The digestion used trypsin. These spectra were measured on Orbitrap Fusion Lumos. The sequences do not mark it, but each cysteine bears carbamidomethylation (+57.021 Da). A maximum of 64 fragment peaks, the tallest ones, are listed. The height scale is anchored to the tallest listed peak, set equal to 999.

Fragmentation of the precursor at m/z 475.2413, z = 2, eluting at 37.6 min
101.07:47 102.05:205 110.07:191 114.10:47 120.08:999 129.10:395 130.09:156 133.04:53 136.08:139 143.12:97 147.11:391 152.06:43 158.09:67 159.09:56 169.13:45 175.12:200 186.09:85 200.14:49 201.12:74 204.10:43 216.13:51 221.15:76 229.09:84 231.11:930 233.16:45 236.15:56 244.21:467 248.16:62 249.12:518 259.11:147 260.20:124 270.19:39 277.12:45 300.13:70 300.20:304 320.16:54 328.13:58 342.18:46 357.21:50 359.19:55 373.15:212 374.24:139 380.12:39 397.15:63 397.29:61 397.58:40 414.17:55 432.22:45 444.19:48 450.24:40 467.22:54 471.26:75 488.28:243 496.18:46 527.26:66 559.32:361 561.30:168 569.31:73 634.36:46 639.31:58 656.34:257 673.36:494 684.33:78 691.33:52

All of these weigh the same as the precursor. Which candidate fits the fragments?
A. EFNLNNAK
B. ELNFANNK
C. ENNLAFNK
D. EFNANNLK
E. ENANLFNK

D
Looking at matched b and y ions, we get 4 for A, 1 for B, 1 for C, 7 for D and 1 for E.

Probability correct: 0.99
Fragment annotation:
ion	m/z
y1	147.11
y2	260.20
y3	374.24
y4	488.28
y5	559.32
y6	673.36
b2	277.12
y1-H2O	129.10
y1-NH3	130.09
y3-NH3	357.21
y4-NH3	471.26
y6-NH3	656.34
b2-H2O	259.11
b3-H2O	373.15
b4-H2O	444.19
a1	102.05
a2	249.12
internal-NN	229.09
internal-NAN	300.13
internal-NNL	342.18
internal-NANN	414.17
immonium F	120.08